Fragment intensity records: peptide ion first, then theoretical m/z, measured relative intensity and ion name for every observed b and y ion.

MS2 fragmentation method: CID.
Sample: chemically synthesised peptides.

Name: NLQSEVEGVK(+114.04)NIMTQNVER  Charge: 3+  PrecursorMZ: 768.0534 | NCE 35
228.134 0.050 "b2"
259.140 0.020 "y4^2"
304.162 0.070 "y2"
323.169 0.010 "y5^2"
356.193 0.180 "b3"
373.693 0.030 "y6^2"
403.230 0.030 "y3"
439.213 0.050 "y7^2"
443.225 0.070 "b4"
495.755 0.050 "y8^2"
517.273 0.170 "y4"
552.777 0.080 "y9^2"
572.267 0.100 "b5"
599.807 0.070 "b10^2"
645.331 0.260 "y5"
656.828 0.140 "b11^2"
671.336 0.220 "b6"
673.846 0.460 "y10^2"
713.370 0.310 "b12^2"
723.380 0.290 "y11^2"
746.379 0.640 "y6"
751.891 0.390 "y12^2"
778.891 0.040 "b13^2"
800.378 0.200 "b7"
816.412 0.340 "y13^2"
829.414 0.070 "b14^2"
857.400 0.070 "b8"
865.946 0.400 "y14^2"
877.420 0.790 "y7"
893.444 0.100 "b15^2"
930.468 0.330 "y15^2"
950.465 0.100 "b16^2"
956.468 0.500 "b9"
973.984 1.000 "y16^2"
990.504 0.130 "y8"
999.999 0.110 "b17^2"
1038.013 1.000 "y17^2"
1064.521 0.100 "b18^2"
1094.555 0.050 "y18^2"
1104.547 0.130 "y9"
1198.606 0.070 "b10"
1312.649 0.010 "b11"
1346.684 0.010 "y10"
1425.733 0.020 "b12"

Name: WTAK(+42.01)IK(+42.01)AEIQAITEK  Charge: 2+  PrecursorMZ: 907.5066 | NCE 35
288.134 0.010 "b2"
359.171 0.020 "b3"
377.203 0.310 "y3"
490.287 0.090 "y4"
529.277 0.130 "b4"
561.324 0.180 "y5"
627.348 0.010 "b10^2"
642.361 0.170 "b5"
643.372 0.050 "y11^2"
662.867 0.030 "b11^2"
689.383 0.210 "y6"
719.409 0.020 "b12^2"
728.424 0.180 "y12^2"
763.943 0.190 "y13^2"
769.932 0.020 "b13^2"
802.467 0.240 "y7"
812.466 0.190 "b6"
814.467 0.020 "y14^2"
834.454 0.020 "b14^2"
883.504 0.120 "b7"
931.509 0.360 "y8"
1002.547 0.680 "y9"
1012.546 0.110 "b8"
1125.630 0.160 "b9"
1172.652 1.000 "y10"
1253.689 0.120 "b10"
1285.736 0.550 "y11"
1324.726 0.120 "b11"
1437.810 0.280 "b12"
1455.842 0.080 "y12"
1526.879 0.060 "y13"
1538.858 0.020 "b13"
1667.900 0.020 "b14"

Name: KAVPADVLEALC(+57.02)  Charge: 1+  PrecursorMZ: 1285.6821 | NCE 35
467.298 0.010 "b5"
582.325 0.120 "b6"
681.393 0.070 "b7"
794.477 0.110 "b8"
923.520 0.220 "b9"
987.482 0.180 "y9"
994.557 0.360 "b10"
1086.550 0.040 "y10"
1107.641 1.000 "b11"
1157.587 0.010 "y11"

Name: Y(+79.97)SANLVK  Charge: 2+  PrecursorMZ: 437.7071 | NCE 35
147.113 0.370 "y1"
246.181 0.320 "y2"
331.069 0.280 "b2"
359.265 0.130 "y3"
402.106 0.030 "b3"
473.308 0.180 "y4"
516.149 0.070 "b4"
544.345 0.650 "y5"
629.233 0.330 "b5"
631.377 0.120 "y6"
728.302 1.000 "b6"

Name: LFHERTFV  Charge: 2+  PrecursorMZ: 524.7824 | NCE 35
261.160 0.020 "b2"
265.155 0.020 "y2"
392.709 0.030 "b6^2"
394.706 1.000 "y6^2"
398.219 0.090 "b3"
466.243 0.220 "b7^2"
468.240 0.130 "y7^2"
651.346 0.160 "y5"
683.362 0.020 "b5"
784.410 0.030 "b6"
788.405 0.170 "y6"
931.478 0.010 "b7"